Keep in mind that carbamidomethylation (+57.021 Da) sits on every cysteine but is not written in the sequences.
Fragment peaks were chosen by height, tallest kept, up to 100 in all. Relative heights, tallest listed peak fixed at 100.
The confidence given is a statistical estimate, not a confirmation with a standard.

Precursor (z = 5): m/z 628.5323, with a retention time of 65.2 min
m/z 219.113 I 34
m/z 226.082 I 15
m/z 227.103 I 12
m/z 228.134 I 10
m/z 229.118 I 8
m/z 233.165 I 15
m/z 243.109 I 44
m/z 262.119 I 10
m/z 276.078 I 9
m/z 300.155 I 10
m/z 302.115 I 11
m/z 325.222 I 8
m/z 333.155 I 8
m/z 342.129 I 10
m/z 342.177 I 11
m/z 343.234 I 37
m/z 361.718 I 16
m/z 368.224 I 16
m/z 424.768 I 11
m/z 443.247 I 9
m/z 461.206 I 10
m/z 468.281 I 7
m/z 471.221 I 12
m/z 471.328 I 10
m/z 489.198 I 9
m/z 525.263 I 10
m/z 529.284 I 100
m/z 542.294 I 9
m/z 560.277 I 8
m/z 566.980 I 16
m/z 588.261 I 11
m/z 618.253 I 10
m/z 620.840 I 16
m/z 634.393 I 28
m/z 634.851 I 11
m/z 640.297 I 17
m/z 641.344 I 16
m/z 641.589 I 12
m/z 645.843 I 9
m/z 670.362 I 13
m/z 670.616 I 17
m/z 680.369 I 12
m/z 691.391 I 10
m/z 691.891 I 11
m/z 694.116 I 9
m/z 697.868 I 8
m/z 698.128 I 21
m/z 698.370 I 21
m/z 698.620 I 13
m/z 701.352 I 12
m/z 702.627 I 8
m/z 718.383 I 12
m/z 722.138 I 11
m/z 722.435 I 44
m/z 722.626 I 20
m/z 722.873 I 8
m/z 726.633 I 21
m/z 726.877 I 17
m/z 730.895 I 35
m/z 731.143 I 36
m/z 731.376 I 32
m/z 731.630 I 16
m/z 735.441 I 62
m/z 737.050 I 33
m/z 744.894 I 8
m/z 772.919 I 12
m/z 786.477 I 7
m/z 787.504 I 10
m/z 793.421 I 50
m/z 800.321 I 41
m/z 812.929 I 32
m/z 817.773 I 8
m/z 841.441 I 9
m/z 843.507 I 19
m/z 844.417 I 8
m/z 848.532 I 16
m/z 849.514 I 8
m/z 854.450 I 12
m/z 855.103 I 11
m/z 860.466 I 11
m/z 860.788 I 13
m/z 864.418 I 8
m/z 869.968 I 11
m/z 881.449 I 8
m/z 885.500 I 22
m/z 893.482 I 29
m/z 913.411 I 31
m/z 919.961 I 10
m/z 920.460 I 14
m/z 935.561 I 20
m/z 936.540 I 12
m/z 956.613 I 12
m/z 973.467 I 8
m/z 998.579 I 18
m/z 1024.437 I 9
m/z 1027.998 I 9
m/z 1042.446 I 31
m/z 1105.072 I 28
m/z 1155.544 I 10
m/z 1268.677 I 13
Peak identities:
343.234 → y3 +PVK
471.328 → y4 +K
634.393 → y5 +Y
735.441 → y6 +T
368.224 → y6^2+
848.532 → y7 +L
424.768 → y7^2+
935.561 → y8 +S
468.281 → y8^2+
1268.677 → y11 +GEF
634.851 → y11^2+
691.391 → y12^2+ +L
772.919 → y13^2+ +Y
841.441 → y14^2+ +H
869.968 → y15^2+ +G
1105.072 → y19^2+
737.050 → y19^3+
860.466 → y22^3+ +EIK
893.482 → y23^3+ +V
219.113 → b2 +AF
333.155 → b3 +N
461.206 → b4 +Q
560.277 → b5 +V
325.222 → y3-H2O
300.155 → internal LGE
342.177 → internal NQV
471.221 → internal NQVE
691.891 → y12^2+ isotope
What it could be:
  AFNQVEIKPEMIGHYLGEFSLTYKPVK | near certain
Modifications: none | Elemental formula: C147H224N34O40S | Calculated monoisotopic mass: 3137.6260 Da | Mass error: -0.3 ppm | Matched intensity: 28% | From protein: 40S ribosomal protein S15 (PSYICH_LOCUS1967, A0A9P0G803)

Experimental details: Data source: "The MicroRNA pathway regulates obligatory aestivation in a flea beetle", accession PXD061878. The origin of the sample is Psylliodes chrysocephalus. Experimental condition: material: whole body, adult females (pool of 4). Proteolytic enzyme: trypsin. MS2 spectra: HCD, acquired on Q Exactive.